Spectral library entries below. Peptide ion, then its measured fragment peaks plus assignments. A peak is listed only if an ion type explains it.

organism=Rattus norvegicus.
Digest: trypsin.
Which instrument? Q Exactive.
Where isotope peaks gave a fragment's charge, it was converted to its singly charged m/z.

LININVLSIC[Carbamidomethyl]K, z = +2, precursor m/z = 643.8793
129.102/35 y1-H2O
130.086/22 y1-NH3
133.043/12 immonium C(cam)
147.113/32 y1
199.180/100 a2
227.175/26 b2
307.143/37 y2
341.217/32 b3
441.243/15 int NINV
507.257/46 y4
620.347/22 y5
719.398/18 y6
833.458/17 y7
1060.575/27 y9
Confidence: very high, 99%

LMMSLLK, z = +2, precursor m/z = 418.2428
84.081/10 immonium K-NH3
86.097/100 immonium L/I
104.053/11 immonium M
129.102/14 y1-H2O
130.086/6 y1-NH3
147.112/12 y1
217.136/29 a2
245.129/10 b2
260.197/11 y2
314.153/11 int MSL-H2O
314.209/5 int SLL
332.162/12 int MSL
373.278/6 y3
460.311/8 y4
591.353/15 y5
Confidence: very high, 98%

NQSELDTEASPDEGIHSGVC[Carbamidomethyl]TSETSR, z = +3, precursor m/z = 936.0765
199.071/4 int SE-H2O
213.088/5 int PD
217.082/10 int SE
226.082/23 b2-NH3
231.096/5 int TE
243.108/49 b2
312.128/11 b3-H2O
330.138/6 b3
399.150/8 int PDEG
417.162/6 int DTEA
441.175/11 b4-H2O
442.157/7 b4-NH3
459.184/7 b4
512.232/10 int PDEGI
610.771/17 y11++
680.316/7 y6
687.292/5 b6
695.823/5 y13++
760.338/7 y14++
840.350/17 y7
939.403/5 y8
945.413/11 y18++
996.437/34 y9
1083.471/58 y10
1117.972/16 y21++
1220.529/72 y11
1282.569/6 y24++
1390.631/13 y13
1519.682/15 y14
1731.762/100 y16
1818.778/35 y17
2119.920/40 y20
2348.007/13 y22
Confidence: very high, 99%